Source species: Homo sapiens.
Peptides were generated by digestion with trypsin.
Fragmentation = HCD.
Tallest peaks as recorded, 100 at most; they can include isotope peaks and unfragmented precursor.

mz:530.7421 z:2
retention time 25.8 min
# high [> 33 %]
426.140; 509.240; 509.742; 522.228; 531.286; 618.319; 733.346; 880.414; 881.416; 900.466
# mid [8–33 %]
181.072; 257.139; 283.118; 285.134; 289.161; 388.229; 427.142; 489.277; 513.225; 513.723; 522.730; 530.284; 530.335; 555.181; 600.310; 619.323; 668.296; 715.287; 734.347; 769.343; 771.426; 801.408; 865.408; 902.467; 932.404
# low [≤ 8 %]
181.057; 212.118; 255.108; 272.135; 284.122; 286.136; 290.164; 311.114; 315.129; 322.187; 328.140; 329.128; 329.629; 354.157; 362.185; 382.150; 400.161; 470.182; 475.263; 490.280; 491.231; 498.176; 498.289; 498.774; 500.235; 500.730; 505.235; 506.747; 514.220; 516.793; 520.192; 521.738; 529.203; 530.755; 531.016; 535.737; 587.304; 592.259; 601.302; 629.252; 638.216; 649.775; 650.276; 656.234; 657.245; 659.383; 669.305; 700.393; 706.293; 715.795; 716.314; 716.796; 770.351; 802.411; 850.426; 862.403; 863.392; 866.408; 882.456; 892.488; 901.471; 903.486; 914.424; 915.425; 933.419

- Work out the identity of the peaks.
  y2+ +NR	289.16
y3+ +V	388.23
y4+ +T	489.28
y5+ +E	618.32
y6+ +D	733.35
y7+ +F	880.41
b1+ +(carb)-H	181.07
b2+ +F	328.14
y2-NH3+	272.14
y5-H2O+	600.31
y6-NH3+	716.31
y7-H2O+	862.40
y7-NH3+	863.39
prec-H2O++	521.74
prec-NH3++	522.23
y2+ 13C	290.16
y4+ 13C	490.28
prec-NH3++ 13C	522.73
y5+ 13C	619.32
y6+ 13C	734.35
y7+ 13C	881.42

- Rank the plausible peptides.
  (carb)-HFDETVNR (prob. 0.99)

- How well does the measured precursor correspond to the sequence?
  Computed m/z 530.7440, giving -3.5 ppm error.